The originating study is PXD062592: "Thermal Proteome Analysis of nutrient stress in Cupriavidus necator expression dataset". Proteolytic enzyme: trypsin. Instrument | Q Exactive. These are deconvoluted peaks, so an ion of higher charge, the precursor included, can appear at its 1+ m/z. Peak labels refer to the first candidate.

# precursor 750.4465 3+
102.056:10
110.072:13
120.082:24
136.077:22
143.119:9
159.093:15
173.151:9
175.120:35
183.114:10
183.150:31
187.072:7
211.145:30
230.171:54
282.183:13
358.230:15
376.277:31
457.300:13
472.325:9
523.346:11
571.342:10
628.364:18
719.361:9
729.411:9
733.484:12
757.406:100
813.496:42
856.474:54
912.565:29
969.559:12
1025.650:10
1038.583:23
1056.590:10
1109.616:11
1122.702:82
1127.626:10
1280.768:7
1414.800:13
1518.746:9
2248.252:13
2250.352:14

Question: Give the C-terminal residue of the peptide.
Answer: R (arginine).

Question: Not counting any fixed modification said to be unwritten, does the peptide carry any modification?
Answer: Yes, it is modified: a TMT 6/10/11-plex tag on the N-terminus.

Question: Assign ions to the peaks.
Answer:
y1+ +R	175.120
y4+ +VVV	472.325
y8+	813.496
y9+ +V	912.565
y10+ +L	1025.650
y11+ +P	1122.702
y13+ +SA	1280.768
b1+ +[+229.1629]-Q	358.230
b2+ +V	457.300
b3+ +N	571.342
b4+ +G	628.364
b5+ +E	757.406
b6+ +V	856.474
b7+ +L	969.559
b8+ +S	1056.590
b9+ +A	1127.626
b8-H2O+	1038.583
b9-H2O+	1109.616
a5+	729.411
internal PL-CO	183.150
internal GE	187.072
internal PL	211.145
internal APL	282.183
Imm-E	102.056
intact tag	230.171

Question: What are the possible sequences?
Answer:
* [+229.1629]-QVNGEVLSAPLVGNGLVVVR [99%]

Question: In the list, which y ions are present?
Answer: y1, y4, y8, y9, y10, y11 and y13.